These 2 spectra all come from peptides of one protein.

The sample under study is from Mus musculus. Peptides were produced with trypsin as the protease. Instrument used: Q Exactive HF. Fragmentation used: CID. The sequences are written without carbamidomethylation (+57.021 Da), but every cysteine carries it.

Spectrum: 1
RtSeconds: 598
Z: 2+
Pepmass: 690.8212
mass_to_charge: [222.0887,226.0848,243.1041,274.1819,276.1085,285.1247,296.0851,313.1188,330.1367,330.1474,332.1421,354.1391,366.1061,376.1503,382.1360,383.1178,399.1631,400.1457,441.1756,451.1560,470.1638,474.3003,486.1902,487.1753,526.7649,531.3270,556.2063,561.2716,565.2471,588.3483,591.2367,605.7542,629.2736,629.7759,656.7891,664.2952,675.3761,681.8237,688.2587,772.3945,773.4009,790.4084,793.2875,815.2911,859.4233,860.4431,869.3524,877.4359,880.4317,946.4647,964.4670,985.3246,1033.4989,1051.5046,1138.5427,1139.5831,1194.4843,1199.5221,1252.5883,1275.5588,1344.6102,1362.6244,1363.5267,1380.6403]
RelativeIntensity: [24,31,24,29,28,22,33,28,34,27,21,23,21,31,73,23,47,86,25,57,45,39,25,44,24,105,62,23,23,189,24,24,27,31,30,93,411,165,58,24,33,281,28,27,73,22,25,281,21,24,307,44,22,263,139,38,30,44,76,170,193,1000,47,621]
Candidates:
  QNSSSSDSGGSIVR: 0.99
Matched peaks: y(2) (274.1819) | y(4) (474.3003) | y(5) (531.3270) | y(6) (588.3483) | y(7) (675.3761) | y(8) (790.4084) | y(9) (877.4359) | y(10) (964.4670) | y(11) (1051.5046) | y(12) (1138.5427) | y(13) (1252.5883) | b(2) (243.1041) | b(3) (330.1367) | b(6) (591.2367) | b(8) (793.2875) | y(8)-18 (772.3945) | y(9)-18 (859.4233) | y(10)-18 (946.4647) | y(11)-18 (1033.4989) | b(2)-17 (226.0848) | b(3)-17 (313.1188) | b(4)-18 (399.1631) | b(4)-17 (400.1457) | b(5)-18 (486.1902) | b(5)-17 (487.1753) | b(7)-18 (688.2587) | parent-18(2+) (681.8237) | parent (1380.6403)

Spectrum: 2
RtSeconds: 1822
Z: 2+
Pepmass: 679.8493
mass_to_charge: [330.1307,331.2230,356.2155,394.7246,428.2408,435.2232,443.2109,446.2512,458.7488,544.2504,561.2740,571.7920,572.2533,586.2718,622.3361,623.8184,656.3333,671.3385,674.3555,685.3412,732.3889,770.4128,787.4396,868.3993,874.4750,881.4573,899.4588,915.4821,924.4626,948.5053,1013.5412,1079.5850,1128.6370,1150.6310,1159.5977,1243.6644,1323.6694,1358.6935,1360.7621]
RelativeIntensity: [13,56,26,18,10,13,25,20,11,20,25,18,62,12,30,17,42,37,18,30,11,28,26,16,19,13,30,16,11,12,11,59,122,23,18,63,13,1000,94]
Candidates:
  DDVLEILDDRR: 0.99
Matched peaks: y(2) (331.2230) | y(3) (446.2512) | y(4) (561.2740) | y(5) (674.3555) | y(6) (787.4396) | y(7)(2+) (458.7488) | y(9) (1128.6370) | y(10) (1243.6644) | y(10)(2+) (622.3361) | b(3) (330.1307) | b(4) (443.2109) | b(5) (572.2533) | b(6) (685.3412) | y(3)-18 (428.2408) | y(4)-17 (544.2504) | y(6)-17 (770.4128) | y(7)-17 (899.4588) | parent-17(2+) (671.3385) | parent (1358.6935) | internal LEI (356.2155)

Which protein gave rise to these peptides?
Epidermal growth factor receptor kinase substrate 8 (Eps8, Q08509).

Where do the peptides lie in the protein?
DDVLEILDDRR (554-564), QNSSSSDSGGSIVR (656-669).

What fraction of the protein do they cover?
3% coverage, from 25 of 821 residues.